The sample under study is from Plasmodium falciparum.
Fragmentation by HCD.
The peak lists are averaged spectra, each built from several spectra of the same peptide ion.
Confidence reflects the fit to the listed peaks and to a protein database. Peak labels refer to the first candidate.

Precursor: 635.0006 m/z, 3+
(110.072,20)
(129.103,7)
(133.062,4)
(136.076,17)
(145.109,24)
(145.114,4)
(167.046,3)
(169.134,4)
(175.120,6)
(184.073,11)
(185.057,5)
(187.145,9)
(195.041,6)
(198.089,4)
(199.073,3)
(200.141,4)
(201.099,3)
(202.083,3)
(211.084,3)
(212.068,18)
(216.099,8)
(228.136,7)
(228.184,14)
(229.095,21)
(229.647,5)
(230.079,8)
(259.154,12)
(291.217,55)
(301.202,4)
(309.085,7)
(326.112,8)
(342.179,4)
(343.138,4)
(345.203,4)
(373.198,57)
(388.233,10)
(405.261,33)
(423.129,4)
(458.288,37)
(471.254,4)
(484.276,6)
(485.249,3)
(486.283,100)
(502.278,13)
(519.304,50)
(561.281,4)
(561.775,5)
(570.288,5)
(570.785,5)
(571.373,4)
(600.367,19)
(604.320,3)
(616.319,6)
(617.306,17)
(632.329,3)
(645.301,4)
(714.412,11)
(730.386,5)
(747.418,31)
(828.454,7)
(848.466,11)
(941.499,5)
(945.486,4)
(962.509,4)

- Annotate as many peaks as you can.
  - 291.22: y_1+
- 405.26: y_2+
- 519.30: y_3+
- 747.42: y_5+
- 848.47: y_6+
- 962.51: y_7+
- 259.15: b_1+
- 373.20: b_2+
- 486.28: b_3+
- 941.50: b_7+
- 388.23: y_2-NH3+
- 502.28: y_3-NH3+
- 616.32: y_4-H2O+
- 617.31: y_4-NH3+
- 730.39: y_5-NH3+
- 945.49: y_7-NH3+
- 345.20: a_2+
- 458.29: a_3+
- 198.09: internal NT-H2O
- 200.14: internal NI-CO
- 201.10: internal NN-CO
- 202.08: internal DN-CO
- 216.10: internal NT
- 228.14: internal NI
- 229.10: internal NN
- 230.08: internal DN
- 342.18: internal INN
- 343.14: internal NNN
- 145.11: tag ion

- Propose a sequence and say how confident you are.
  1) (itraq4)-NNIINNNNTIDNNK(itraq4) - near certain, 99%

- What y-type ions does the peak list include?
  y1, y2, y3, y5, y6 and y7.

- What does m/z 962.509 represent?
  m/z 962.509 is identified as y_7+, representing the last 7 residues (NTIDNNK), charge 1+.

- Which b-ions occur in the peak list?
  b1, b2, b3 and b7.